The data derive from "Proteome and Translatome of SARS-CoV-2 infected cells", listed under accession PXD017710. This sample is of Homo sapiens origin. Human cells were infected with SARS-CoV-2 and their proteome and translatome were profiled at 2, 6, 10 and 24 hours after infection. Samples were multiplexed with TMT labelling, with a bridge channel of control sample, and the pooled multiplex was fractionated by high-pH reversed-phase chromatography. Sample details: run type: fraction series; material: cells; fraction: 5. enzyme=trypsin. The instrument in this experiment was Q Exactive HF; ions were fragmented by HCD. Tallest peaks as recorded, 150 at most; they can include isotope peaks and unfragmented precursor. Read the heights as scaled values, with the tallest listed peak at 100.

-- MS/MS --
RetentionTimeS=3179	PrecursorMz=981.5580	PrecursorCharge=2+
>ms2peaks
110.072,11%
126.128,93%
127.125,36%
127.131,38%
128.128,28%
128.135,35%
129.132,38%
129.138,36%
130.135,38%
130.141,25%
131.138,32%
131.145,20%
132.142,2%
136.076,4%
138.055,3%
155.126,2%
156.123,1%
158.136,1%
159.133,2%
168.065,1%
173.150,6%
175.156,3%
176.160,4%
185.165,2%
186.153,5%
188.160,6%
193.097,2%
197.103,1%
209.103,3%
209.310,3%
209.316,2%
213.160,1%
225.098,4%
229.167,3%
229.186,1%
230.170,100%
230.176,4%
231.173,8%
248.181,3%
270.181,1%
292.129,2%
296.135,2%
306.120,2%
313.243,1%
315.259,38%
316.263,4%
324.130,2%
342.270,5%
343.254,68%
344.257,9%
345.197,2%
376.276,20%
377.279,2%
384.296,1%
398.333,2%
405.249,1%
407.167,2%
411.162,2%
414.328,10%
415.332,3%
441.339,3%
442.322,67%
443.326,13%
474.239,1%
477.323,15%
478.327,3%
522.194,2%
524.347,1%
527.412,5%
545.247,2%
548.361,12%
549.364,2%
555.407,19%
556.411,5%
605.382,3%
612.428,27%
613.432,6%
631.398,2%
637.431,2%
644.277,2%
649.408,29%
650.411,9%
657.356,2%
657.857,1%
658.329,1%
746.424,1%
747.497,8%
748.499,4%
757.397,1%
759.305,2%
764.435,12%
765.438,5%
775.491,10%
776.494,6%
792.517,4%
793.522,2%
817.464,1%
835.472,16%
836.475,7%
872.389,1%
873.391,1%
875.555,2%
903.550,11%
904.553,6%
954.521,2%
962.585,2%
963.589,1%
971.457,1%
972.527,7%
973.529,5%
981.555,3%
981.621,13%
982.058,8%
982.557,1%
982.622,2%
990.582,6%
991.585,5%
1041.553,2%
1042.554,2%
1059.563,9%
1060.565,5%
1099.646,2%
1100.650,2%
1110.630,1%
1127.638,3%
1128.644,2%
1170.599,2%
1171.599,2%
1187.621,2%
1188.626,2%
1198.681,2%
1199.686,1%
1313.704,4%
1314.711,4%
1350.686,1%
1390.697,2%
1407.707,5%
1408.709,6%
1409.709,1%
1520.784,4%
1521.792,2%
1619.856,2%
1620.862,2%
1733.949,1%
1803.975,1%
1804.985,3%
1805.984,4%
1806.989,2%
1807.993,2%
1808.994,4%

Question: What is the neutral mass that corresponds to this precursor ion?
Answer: Neutral mass: 1961.101 Da; formula: (m/z − 1.00728) × 2.

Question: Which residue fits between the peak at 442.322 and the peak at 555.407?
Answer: Gap 113.085: leucine or isoleucine (L/I), residue mass 113.084.

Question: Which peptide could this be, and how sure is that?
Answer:
1. [TMT6plex]-IVIGYQSHADTATK[TMT6plex], very strong

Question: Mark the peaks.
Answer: [(376.276, "y1"), (477.323, "y2"), (548.361, "y3"), (649.408, "y4"), (764.435, "y5"), (835.472, "y6"), (972.527, "y7"), (1059.563, "y8"), (1187.621, "y9"), (1350.686, "y10"), (1407.707, "y11"), (1520.784, "y12"), (1619.856, "y13"), (343.254, "b1"), (442.322, "b2"), (555.407, "b3"), (612.428, "b4"), (775.491, "b5"), (903.550, "b6"), (990.582, "b7"), (1127.638, "b8"), (1198.681, "b9"), (1313.704, "b10"), (657.356, "b10(2+)"), (631.398, "y4-H2O"), (746.424, "y5-H2O"), (817.464, "y6-H2O"), (954.521, "y7-H2O"), (1041.553, "y8-H2O"), (1170.599, "y9-NH3"), (315.259, "a1"), (414.328, "a2"), (527.412, "a3"), (747.497, "a5"), (875.555, "a6"), (962.585, "a7"), (1099.646, "a8"), (981.555, "parent(2+)"), (185.165, "internal-VI-CO"), (197.103, "internal-SH-CO"), (209.103, "internal-HA"), (213.160, "internal-VI"), (225.098, "internal-SH"), (270.181, "internal-VIG"), (292.129, "internal-YQ"), (296.135, "internal-SHA"), (324.130, "internal-HAD"), (411.162, "internal-SHAD"), (110.072, "H immonium"), (136.076, "Y immonium"), (230.170, "cleaved tag"), (126.128, "tag reporter"), (127.125, "tag reporter"), (127.131, "tag reporter"), (128.128, "tag reporter"), (128.135, "tag reporter"), (129.132, "tag reporter"), (129.138, "tag reporter"), (130.135, "tag reporter"), (130.141, "tag reporter"), (131.138, "tag reporter"), (131.145, "tag reporter"), (132.142, "tag reporter isotope"), (231.173, "cleaved tag isotope"), (316.263, "a1 isotope"), (344.257, "b1 isotope"), (377.279, "y1 isotope"), (415.332, "a2 isotope"), (443.326, "b2 isotope"), (478.327, "y2 isotope"), (549.364, "y3 isotope"), (556.411, "b3 isotope"), (613.432, "b4 isotope"), (650.411, "y4 isotope"), (657.857, "b10(2+) isotope"), (748.499, "a5 isotope"), (765.438, "y5 isotope"), (776.494, "b5 isotope"), (836.475, "y6 isotope"), (904.553, "b6 isotope"), (963.589, "a7 isotope"), (973.529, "y7 isotope"), (991.585, "b7 isotope"), (1042.554, "y8-H2O isotope"), (1060.565, "y8 isotope"), (1100.650, "a8 isotope"), (1128.644, "b8 isotope"), (1171.599, "y9-NH3 isotope"), (1188.626, "y9 isotope"), (1199.686, "b9 isotope"), (1314.711, "b10 isotope"), (1408.709, "y11 isotope"), (1409.709, "y11 2nd isotope"), (1521.792, "y12 isotope"), (1620.862, "y13 isotope")]

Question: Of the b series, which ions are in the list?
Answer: b1, b2, b3, b4, b5, b6, b7, b8, b9 and b10.

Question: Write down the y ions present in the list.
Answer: y1, y2, y3, y4, y5, y6, y7, y8, y9, y10, y11, y12 and y13.

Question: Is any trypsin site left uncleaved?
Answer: No site was missed.

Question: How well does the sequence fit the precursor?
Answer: Expected m/z 981.5567; deviation +1.4 ppm.